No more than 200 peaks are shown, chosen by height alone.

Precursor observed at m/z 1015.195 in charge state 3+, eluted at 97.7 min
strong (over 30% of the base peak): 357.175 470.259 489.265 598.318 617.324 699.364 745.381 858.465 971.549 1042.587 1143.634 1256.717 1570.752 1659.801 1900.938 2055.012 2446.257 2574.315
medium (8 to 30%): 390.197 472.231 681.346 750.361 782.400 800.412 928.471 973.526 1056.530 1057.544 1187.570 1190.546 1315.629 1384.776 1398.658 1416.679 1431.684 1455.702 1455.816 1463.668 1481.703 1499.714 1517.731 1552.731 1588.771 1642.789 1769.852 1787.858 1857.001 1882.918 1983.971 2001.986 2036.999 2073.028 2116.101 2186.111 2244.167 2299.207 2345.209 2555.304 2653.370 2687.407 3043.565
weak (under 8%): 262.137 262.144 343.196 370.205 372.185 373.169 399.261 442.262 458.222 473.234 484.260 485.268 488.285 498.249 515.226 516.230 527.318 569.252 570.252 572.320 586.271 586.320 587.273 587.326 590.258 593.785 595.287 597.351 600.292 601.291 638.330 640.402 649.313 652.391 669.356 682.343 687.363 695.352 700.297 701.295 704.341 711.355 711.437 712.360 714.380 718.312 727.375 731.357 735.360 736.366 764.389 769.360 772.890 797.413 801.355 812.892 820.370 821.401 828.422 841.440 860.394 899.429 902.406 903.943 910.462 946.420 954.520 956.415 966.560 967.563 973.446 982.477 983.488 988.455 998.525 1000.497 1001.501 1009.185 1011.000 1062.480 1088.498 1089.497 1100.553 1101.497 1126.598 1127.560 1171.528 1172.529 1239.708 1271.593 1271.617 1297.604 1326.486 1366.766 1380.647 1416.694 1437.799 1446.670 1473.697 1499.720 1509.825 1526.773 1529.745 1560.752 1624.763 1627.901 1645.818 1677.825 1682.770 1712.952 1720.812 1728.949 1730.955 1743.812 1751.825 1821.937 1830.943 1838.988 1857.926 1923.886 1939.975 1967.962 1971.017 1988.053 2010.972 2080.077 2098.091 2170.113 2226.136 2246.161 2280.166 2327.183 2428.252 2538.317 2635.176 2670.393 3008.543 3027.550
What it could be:
#1 DLQIQTTQQMQTTAAQITALLQQVQDK: secure, 99%
Formula: C128H219N37O46S | Matched intensity: 71% | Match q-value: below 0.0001 | Observed mass: 3042.563 Da | Order taken from the database: D1-Q3, D26-K27
Fragment assignments:
y2	262.137
int(IQT)	343.196
b3	357.175
int(QIQ)	370.205
y3-H2O	372.185
y3-NH3	373.169
y3	390.197
int(ITAL)	399.261
a4	442.262
b4	470.259
y4	489.265
y10++	572.320
b5	598.318
y5-NH3	600.292
y5-NH3 M+1	601.291
y5	617.324
b6	699.364
y6-H2O	727.375
y6	745.381
b7-H2O	782.400
b7	800.412
y7-NH3	841.440
y7	858.465
b8-H2O	910.462
b8	928.471
y8-NH3	954.520
y8	971.549
prec-H2O+++	1009.185
y9	1042.587
b9	1056.530
y10-NH3	1126.598
y10	1143.634
b10	1187.570
y11	1256.717
b11	1315.629
y12-H2O	1366.766
y12	1384.776
b12-H2O	1398.658
b12	1416.679
y13-H2O	1437.799
y13	1455.816
b13-H2O	1499.714
y14-NH3	1509.825
b13	1517.731
b14-H2O	1570.752
b14	1588.771
y15	1627.901
b15	1659.801
y16	1728.949
b16-H2O	1769.852
b16	1787.858
y17-H2O	1838.988
y17	1857.001
b17-H2O	1882.918
b17	1900.938
y18-NH3	1971.017
b18-H2O	1983.971
y18	1988.053
b18	2001.986
b19-H2O	2055.012
b19	2073.028
y19-H2O	2098.091
y19	2116.101
b20	2186.111
y20-H2O	2226.136
y20	2244.167
b21	2299.207
y21-H2O	2327.183
y21	2345.209
y22-H2O	2428.252
y22	2446.257
b23	2555.304
y23	2574.315
y24-NH3	2670.393
y24	2687.407
prec	3043.565

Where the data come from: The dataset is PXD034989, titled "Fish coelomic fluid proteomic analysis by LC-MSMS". Enzyme used for proteolysis: trypsin. Analysis was carried out on timsTOF Pro.